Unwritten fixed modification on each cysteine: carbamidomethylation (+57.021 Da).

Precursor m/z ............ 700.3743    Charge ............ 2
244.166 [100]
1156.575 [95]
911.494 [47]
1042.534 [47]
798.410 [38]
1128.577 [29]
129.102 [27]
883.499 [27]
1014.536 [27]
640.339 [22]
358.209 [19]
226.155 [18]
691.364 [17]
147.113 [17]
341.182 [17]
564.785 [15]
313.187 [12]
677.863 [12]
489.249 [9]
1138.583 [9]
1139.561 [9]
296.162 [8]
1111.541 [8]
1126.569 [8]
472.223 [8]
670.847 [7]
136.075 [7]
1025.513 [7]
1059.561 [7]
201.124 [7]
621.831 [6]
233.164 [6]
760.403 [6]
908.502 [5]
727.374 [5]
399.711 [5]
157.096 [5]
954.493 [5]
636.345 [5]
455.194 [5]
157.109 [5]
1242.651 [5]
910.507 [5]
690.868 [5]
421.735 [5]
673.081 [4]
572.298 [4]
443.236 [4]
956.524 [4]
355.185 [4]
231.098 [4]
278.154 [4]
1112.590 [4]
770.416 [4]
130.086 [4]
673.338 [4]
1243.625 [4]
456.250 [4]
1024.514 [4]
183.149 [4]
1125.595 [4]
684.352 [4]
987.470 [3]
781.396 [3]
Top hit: RPISADSAIMNPK
Probability: 0.99
Lower-ranked matches: none in contention
Modifications: none
Monoisotopic mass: 1398.7289 Da
Explained intensity: 77%
Bonds covered: 8 of 12
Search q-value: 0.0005
Observed mass: 1398.734 Da
Residues the ladder does not order: P2-D6
Peak assignments: {"y1-H2O": 129.102, "y1-NH3": 130.086, "y1": 147.113, "internal IS": 201.124, "y2-H2O": 226.155, "y2": 244.166, "y3-NH3": 341.182, "b7-H2O++": 355.185, "y3": 358.209, "b8++": 399.711, "b9++": 456.250, "y4-NH3": 472.223, "y4": 489.249, "y11-H2O++": 564.785, "b6": 640.339, "precursor-H2O++": 691.364, "b7": 727.374, "y7": 760.403, "a8": 770.416, "b8": 798.410, "a9": 883.499, "b9": 911.494, "a10": 1014.536, "b10-NH3": 1025.513, "b10": 1042.534, "y11-H2O": 1128.577, "b11-NH3": 1139.561, "b11": 1156.575, "y12": 1243.625}

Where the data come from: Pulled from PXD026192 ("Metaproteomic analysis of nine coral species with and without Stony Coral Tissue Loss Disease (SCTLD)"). Conditions of this sample: organism: Meandrina meandrites; material: coral nubbin (tissue with skeleton). Digestion enzyme: trypsin. Instrument used: Orbitrap Fusion Lumos.